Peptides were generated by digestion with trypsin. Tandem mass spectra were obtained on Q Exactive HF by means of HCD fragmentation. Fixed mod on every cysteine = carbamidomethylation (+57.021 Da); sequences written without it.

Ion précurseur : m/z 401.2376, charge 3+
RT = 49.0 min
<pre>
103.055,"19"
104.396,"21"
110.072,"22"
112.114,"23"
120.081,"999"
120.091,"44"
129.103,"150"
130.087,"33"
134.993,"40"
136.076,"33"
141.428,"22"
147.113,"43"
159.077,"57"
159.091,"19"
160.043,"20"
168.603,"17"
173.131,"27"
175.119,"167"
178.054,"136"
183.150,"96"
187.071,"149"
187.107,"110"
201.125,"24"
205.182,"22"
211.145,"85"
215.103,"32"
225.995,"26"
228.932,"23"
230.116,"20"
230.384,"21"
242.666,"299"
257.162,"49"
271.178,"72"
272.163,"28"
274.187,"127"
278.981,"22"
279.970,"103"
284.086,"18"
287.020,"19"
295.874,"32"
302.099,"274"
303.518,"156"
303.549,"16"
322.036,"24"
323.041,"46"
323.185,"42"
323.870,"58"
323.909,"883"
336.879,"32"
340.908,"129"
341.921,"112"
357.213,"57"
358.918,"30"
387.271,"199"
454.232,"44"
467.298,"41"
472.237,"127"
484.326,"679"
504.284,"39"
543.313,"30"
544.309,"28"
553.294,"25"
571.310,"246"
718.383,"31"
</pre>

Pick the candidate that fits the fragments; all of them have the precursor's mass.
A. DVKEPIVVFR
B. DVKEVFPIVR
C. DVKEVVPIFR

Option B, DVKEVFPIVR.

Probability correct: 0.99
Ion assignments: immonium F at 120.081 | y4 at 484.326 | y4^2 at 242.666 | b5 at 571.310 | y3 at 387.271 | y1 at 175.119 | y2 at 274.187 | b4 at 472.237 | a2 at 187.107 | PI-CO internal at 183.150 | PI internal at 211.145 | VKE internal at 357.213 | y2-NH3 at 257.162 | b4-H2O at 454.232 | y4-NH3 at 467.298 | KEVF internal at 504.284 | b2 at 215.103 | b6 at 718.383 | a5 at 543.313 | b5-H2O at 553.294